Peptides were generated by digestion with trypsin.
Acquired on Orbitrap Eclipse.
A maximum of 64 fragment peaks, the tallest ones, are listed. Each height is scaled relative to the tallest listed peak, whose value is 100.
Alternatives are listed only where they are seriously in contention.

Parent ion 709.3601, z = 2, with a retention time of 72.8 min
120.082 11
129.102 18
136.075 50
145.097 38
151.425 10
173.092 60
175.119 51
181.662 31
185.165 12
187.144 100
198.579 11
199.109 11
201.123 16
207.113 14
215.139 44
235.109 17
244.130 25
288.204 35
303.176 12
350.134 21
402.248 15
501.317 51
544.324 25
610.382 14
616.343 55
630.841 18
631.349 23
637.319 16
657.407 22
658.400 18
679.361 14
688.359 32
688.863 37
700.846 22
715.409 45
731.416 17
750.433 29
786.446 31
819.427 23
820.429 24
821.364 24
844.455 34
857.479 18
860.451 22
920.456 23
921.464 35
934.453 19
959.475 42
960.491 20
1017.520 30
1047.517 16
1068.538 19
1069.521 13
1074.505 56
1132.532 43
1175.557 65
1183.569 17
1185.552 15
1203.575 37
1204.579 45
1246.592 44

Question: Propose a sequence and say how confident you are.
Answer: {"TLADC(+57.02)AELAAVGAR": "99%"}

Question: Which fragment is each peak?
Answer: y1 at 175.12, y3 at 303.18, y4 at 402.25, y6 at 544.32, y7 at 657.41, y8 at 786.45, y9 at 857.48, y10 at 1017.52, y11 at 1132.53, y12 at 1203.58, b2 at 215.14, y12-H2O at 1185.55, a2 at 187.14, precursor-NH3++ at 700.85, y12 13C at 1204.58